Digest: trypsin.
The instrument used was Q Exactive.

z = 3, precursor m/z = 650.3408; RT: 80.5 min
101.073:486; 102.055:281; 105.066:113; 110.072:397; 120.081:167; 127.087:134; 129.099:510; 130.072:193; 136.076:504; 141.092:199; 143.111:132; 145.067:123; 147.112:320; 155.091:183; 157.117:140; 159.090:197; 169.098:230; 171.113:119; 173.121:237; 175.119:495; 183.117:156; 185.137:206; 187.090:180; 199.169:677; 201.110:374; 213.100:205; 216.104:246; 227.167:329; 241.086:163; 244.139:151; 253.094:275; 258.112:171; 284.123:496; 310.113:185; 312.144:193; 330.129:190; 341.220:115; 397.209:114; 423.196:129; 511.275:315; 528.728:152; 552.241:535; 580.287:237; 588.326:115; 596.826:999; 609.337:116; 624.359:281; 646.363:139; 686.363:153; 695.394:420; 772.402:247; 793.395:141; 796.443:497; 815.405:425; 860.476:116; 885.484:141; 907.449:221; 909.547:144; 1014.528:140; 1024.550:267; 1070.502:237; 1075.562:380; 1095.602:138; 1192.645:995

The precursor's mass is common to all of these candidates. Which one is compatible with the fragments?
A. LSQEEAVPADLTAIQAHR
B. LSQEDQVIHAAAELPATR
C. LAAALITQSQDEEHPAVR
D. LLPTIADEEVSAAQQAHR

A
How many b and y ions does each candidate match? 10 for A, 1 for B, 1 for C and 2 for D.

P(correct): 99%
Assignments:
596.83,y11^2
1192.65,y11
796.44,y7
284.12,PAD internal
175.12,y1
695.39,y6
110.07,imm H
511.28,y4
102.06,imm E
624.36,y5
1024.55,y9
907.45,b9-18
330.13,EEA internal
646.36,y12^2
1095.60,y10
397.21,EAVP internal